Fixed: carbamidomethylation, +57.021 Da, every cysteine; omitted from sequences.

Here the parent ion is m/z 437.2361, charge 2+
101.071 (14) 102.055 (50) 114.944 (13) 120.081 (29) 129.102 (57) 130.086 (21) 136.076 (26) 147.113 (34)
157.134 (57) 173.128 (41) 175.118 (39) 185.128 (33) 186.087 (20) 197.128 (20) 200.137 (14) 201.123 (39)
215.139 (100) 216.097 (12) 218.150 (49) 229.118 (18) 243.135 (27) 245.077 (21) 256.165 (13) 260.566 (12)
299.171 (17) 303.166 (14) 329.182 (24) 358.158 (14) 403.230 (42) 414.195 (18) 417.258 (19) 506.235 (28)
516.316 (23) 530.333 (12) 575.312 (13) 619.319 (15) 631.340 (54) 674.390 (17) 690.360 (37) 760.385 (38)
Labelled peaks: 147.11 is y1; 218.15 is y2; 403.23 is y4; 516.32 is y5; 631.34 is y6; 760.39 is y7; 243.14 is b2; 358.16 is b3; 129.10 is y1-H2O; 130.09 is y1-NH3; 200.14 is y2-H2O; 201.12 is y2-NH3; 329.18 is y3-NH3; 215.14 is a2; 186.09 is internal GQ; 229.12 is internal DL; 245.08 is internal ED; 299.17 is internal LGQ; 101.07 is imm(Q); 102.06 is imm(E)
Assignment: LEDLGQAK
Assignment confidence: 0.99
Elemental formula: C37H64N10O14 | Calculated mass: 872.4603 Da | Precursor error: -3.1 ppm | Matched intensity: 59% | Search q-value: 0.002 | Residues whose order the peaks leave open: G5-Q6

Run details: Organisms in this study: Vibrio anguillarum and Elsinorevirus NO16. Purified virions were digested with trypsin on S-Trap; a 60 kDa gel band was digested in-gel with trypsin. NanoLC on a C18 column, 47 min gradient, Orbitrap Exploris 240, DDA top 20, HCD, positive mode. Conditions of this sample: material: SDS-PAGE gel band (60 kDa) of purified phage preparation; extract: in-gel trypsin digestion. The sample was digested using trypsin. Fragmentation: HCD; instrument: Orbitrap Exploris 240.